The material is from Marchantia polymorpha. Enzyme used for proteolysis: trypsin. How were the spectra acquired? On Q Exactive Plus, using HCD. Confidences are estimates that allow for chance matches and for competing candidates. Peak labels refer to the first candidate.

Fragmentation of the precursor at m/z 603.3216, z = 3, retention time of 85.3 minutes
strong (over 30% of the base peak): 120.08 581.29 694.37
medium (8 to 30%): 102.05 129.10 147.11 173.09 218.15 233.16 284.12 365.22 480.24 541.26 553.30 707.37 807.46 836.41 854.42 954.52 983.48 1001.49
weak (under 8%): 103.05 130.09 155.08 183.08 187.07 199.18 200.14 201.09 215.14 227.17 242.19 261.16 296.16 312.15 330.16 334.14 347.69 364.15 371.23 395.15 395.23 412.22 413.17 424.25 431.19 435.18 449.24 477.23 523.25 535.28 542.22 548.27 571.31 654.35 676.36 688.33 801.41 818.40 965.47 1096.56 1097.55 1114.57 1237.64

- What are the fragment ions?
  147.11: y1 +K; 218.15: y2 +A; 365.22: y3 +F; 480.24: y4 +D; 581.29: y5 +T; 694.37: y6 +L; 347.69: y6^2; 807.46: y7 +L; 954.52: y8 +F; 1237.64: y11 +PGE; 201.09: b2 +EA; 571.31: b5 +LKE; 854.42: b8 +PGE; 1001.49: b9 +F; 1114.57: b10 +L; 129.10: y1-H2O; 130.09: y1-NH3; 200.14: y2-H2O; 676.36: y6-H2O; 395.23: y7-H2O^2; 183.08: b2-H2O; 296.16: b3-H2O; 424.25: b4-H2O; 553.30: b5-H2O; 707.37: b7-H2O; 836.41: b8-H2O; 983.48: b9-H2O; 1096.56: b10-H2O; 1097.55: b10-NH3; 102.05: a1; 173.09: a2; 155.08: internal-PG; 187.07: internal-GE; 199.18: internal-LL-CO; 215.14: internal-LT; 227.17: internal-LL; 233.16: internal-FL-CO; 242.19: internal-LK; 261.16: internal-FL; 284.12: internal-EPG; 312.15: internal-LTD-H2O; 330.16: internal-LTD; 334.14: internal-GEF; 364.15: internal-TDF; 371.23: internal-LKE; 412.22: internal-KEPG; 413.17: internal-EPGE; 431.19: internal-PGEF; 435.18: internal-TDFA; 477.23: internal-LTDF; 120.08: imm. F

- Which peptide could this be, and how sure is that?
  EALKEPGEFLLTDFAK
Est. probability: 99%
Alternatives: nothing close

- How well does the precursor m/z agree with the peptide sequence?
  m/z (calc) = 603.3207; error = +1.4 ppm.

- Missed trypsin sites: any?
  1 skipped, after K4.